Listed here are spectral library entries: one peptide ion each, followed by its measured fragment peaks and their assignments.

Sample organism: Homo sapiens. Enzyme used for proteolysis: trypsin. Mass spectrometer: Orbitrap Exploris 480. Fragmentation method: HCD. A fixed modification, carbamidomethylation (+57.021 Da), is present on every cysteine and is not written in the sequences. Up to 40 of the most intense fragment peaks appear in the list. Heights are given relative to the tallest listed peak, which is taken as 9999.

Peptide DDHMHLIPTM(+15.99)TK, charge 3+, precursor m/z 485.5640
175.119,2760
183.114,2599
184.170,7628
201.124,2603
297.152,2017 = y5^2
305.572,1353
305.618,1600
318.611,2127 = b5^2
375.159,2601 = b6^2
417.705,1234
422.679,1310
452.691,1764
496.247,1535 = y4
499.162,1704 = b4
529.300,6541 = y5-64
593.298,9999 = y5
608.226,2232 = a5
612.803,1410
636.220,8611 = b5
721.307,1979 = a6
749.310,3612 = b6
768.378,1643
953.965,1434
Probability correct: 99%